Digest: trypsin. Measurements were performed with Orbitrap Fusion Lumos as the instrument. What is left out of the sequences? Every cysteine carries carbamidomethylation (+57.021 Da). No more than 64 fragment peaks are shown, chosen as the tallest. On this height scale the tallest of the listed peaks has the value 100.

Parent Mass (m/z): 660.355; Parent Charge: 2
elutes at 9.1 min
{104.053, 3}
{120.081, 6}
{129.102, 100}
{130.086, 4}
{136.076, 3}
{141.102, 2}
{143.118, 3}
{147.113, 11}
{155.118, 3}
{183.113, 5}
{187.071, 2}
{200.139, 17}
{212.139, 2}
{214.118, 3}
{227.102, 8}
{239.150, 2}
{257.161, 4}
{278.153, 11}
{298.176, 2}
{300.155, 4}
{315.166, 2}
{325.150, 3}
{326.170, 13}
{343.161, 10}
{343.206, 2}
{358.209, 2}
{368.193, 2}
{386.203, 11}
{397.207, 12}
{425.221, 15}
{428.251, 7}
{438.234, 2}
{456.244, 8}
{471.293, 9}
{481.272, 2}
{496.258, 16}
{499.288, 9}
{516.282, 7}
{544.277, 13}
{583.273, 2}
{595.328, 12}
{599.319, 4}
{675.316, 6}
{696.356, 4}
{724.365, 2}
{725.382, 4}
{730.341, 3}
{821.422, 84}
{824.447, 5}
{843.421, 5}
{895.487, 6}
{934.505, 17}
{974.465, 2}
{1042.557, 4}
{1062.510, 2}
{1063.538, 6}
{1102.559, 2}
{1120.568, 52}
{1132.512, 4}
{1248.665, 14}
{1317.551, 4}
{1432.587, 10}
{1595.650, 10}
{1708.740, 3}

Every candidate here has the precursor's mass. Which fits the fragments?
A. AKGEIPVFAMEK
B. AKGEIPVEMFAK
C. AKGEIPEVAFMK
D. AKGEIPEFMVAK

C

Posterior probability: 0.99
Peak identities: {"y1": 147.113, "y2": 278.153, "y3": 425.221, "y4": 496.258, "y5": 595.328, "y6": 724.365, "y7": 821.422, "y8": 934.505, "y9": 1063.538, "y10": 1120.568, "y11": 1248.665, "b2": 200.139, "b3": 257.161, "b4": 386.203, "b5": 499.288, "b7": 725.382, "b8": 824.447, "b9": 895.487, "b10": 1042.557, "y1-H2O": 129.102, "y1-NH3": 130.086, "y10-H2O": 1102.559, "b2-NH3": 183.113, "b3-H2O": 239.150, "b4-H2O": 368.193, "b5-H2O": 481.272, "a4": 358.209, "a5": 471.293, "int(GE)": 187.071, "int(PE)": 227.102, "int(GEI)": 300.155, "int(KGE)": 315.166, "int(PEV)": 326.170, "int(GEIP)": 397.207, "int(KGEI)": 428.251, "int(PEVAF)": 544.277, "int(PEVAFM)": 675.316, "immonium M": 104.053, "immonium F": 120.081}